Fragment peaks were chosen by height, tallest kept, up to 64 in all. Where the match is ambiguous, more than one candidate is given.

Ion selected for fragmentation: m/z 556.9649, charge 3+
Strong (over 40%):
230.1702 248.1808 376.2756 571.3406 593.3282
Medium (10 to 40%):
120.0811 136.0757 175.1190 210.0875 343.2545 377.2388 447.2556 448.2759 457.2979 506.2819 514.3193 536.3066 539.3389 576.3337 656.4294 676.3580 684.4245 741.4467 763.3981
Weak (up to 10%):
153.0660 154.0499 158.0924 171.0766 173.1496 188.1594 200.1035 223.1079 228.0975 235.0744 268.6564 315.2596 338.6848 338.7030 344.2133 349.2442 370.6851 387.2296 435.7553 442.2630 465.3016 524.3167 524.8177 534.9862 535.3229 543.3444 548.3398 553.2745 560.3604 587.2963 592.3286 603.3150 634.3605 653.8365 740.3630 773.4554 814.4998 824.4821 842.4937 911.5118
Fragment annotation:
376.28  y1 +K[+229.1629]
536.31  y2 +C[+57.0215]
268.66  y2²⁺
593.33  y3 +G
740.36  y4 +M[+15.9949]
370.69  y4²⁺
343.25  b1 +[+229.1629]-L
457.30  b2 +N
514.32  b3 +G
571.34  b4 +G
684.42  b5 +L
741.45  b6 +G
842.49  b7 +T
338.68  y4-CH4SO²⁺
763.40  y5-CH4SO
824.48  b7-H2O
911.51  b8-H2O
315.26  a1
543.34  a4
656.43  a5
814.50  a7
235.07  internal-SM[+15.9949]
230.17  tag ion
Match: [+229.1629]-LNGGLGTSM[+15.9949]GC[+57.0215]K[+229.1629] (prob. 0.99)
Chemical formula: C63[13C]8H123N17[15N]2O22S2
Calculated mass: 1667.8741 Da
Bonds covered: 11 of 11
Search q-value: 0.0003
From protein: UTP--glucose-1-phosphate uridylyltransferase (UGP2, Q16851)
Location: 113-124
Protein's organism: Homo sapiens
Observed mass: 1667.873 Da

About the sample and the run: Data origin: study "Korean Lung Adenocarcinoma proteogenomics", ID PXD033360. The specimen is from Homo sapiens. Experimental condition: material: lung tissue; clinical group: never-smoker lung adenocarcinoma without EGFR or ALK alteration; extract: tryptic peptides, high-pH reversed-phase fraction, global proteome; fraction: 10. Proteins were cut into peptides with trypsin. Mass spectrometer Q Exactive, fragmentation HCD.